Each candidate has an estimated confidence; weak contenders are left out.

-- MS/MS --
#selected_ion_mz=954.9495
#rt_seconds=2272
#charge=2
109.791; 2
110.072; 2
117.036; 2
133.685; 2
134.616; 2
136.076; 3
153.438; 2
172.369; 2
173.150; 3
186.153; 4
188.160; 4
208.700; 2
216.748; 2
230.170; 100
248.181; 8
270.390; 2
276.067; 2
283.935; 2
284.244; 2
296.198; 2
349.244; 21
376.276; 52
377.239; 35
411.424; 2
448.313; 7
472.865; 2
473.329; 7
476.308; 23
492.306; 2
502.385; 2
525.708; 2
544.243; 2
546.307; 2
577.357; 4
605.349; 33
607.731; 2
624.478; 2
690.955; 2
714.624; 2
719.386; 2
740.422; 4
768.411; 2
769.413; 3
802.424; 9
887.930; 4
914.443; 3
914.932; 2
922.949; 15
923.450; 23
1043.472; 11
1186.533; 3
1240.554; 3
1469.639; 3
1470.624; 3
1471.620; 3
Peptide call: [+229.1629]-FVEYC[+57.0215]DM[+15.9949]NNDK[+229.1629], probability 99%
Modified residues: a TMT 6/10/11-plex tag on the N-terminus, carbamidomethylation on C5, oxidation on M7 and a TMT 6/10/11-plex tag on K11
Calculated monoisotopic mass: 1907.8799 Da
Error: +2.4 ppm
Explained intensity: 78%
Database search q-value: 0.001
Measured neutral mass: 1907.884 Da
Assignments: [(376.276, "y1+"), (719.386, "y4+"), (377.239, "b1+"), (476.308, "b2+"), (605.349, "b3+"), (768.411, "b4+"), (1043.472, "b6+"), (802.424, "y5-CH4SO+"), (1240.554, "y8-CH4SO+"), (349.244, "a1+"), (448.313, "a2+"), (577.357, "a3+"), (740.422, "a4+"), (922.949, "parent-CH4SO++"), (276.067, "internal C[+57.0215]D"), (136.076, "imm Y"), (230.170, "intact tag"), (923.450, "parent-CH4SO++ isotope")]

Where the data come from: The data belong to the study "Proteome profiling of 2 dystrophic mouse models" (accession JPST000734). The analysed material came from Mus musculus. Experimental condition: strain: C57BL/6 background; material: tibialis anterior muscle; health: mixed: healthy and Duchenne muscular dystrophy models; time: 80 weeks of age; multiplexed genotypes: wild type, mdx, mdx52 (3 mice each); fraction: IEF fraction 22. The digesting enzyme was trypsin. These are HCD spectra acquired on Q Exactive.